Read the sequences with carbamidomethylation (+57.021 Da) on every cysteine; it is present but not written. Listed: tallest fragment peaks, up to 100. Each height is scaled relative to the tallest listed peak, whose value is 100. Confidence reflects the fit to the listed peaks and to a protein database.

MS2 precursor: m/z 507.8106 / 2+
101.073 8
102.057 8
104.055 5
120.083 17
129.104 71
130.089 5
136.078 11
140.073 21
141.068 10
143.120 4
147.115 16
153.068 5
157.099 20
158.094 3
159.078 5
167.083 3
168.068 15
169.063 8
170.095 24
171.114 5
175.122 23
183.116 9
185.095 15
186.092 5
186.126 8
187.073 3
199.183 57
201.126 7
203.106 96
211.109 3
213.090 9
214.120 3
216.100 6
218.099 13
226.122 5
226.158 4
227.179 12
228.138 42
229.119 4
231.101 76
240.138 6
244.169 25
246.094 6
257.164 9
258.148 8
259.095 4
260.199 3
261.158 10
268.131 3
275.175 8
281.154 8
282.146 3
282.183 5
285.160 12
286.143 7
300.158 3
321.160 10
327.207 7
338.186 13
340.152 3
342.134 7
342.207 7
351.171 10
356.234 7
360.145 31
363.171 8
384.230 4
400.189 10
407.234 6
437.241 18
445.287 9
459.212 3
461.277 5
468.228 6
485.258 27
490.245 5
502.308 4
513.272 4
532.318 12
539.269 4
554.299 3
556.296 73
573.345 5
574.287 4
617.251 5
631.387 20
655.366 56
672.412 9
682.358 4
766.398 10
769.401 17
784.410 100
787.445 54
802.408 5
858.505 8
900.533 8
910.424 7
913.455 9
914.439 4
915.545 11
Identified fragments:
147.12  y1
261.16  y2
461.28  y4
532.32  y5
631.39  y6
915.55  y10
157.10  b2
228.14  b3
285.16  b4
384.23  b5
130.09  y1-NH3
356.23  y3-H2O
258.15  y5-NH3++
129.10  a2
257.16  a4
Top candidate: VGAGVVASINK, probability 0.95
Modifications: none; Formula: C44H79N13O14; Share of listed intensity explained: 18%; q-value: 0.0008; Organism: Brochothrix thermosphacta; Measured neutral mass: 1013.607 Da; Specificity: one end was not made by the enzyme

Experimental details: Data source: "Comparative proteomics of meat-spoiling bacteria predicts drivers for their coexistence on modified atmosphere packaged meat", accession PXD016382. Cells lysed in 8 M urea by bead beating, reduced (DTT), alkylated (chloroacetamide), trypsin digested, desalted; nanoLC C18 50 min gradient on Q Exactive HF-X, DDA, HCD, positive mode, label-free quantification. Sample details: material: bacterial cells; medium: meat simulation medium; time: exponential growth phase. The digest was prepared with trypsin. Mass spectrometer Q Exactive HF-X, fragmentation HCD.